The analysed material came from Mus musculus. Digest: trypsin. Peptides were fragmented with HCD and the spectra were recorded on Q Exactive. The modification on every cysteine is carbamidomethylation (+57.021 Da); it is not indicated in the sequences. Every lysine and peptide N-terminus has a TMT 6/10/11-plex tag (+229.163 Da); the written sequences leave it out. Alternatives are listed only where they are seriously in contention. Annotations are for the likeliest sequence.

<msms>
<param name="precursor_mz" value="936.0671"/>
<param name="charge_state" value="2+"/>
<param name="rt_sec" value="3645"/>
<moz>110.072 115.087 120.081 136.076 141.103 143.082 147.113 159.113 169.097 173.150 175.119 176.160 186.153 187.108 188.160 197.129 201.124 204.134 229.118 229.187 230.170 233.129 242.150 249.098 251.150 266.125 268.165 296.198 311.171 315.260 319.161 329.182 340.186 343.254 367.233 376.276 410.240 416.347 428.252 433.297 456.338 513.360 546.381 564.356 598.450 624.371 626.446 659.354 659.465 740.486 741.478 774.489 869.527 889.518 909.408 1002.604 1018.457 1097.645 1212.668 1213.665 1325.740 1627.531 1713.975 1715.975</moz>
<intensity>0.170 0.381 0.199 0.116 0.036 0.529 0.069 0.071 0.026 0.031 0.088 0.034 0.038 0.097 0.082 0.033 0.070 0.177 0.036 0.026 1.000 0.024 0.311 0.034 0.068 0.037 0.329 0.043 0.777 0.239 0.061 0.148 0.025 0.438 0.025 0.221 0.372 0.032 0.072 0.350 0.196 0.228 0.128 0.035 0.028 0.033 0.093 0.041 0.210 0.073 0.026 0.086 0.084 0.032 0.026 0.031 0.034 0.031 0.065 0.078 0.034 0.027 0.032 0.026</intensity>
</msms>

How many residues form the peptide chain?
The peptide has 13 residues.

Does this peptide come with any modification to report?
No, none to report.

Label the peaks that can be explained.
230.170 -> whole tag, 315.260 -> a1, 343.254 -> b1, 376.276 -> y1, 433.297 -> y2, 456.338 -> b2, 513.360 -> b3, 546.381 -> y3, 598.450 -> a4, 626.446 -> b4, 659.465 -> y4, 740.486 -> b5, 774.489 -> y5, 869.527 -> b6, 889.518 -> y6, 1002.604 -> y7, 1097.645 -> b8, 1212.668 -> b9, 1213.665 -> b9 isotope, 1325.740 -> b10

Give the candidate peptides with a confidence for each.
LLGLNELDDLLGK
Conf.: 99%

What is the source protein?
Plakophilin-4 (Pkp4, Q68FH0), residues 761 to 773.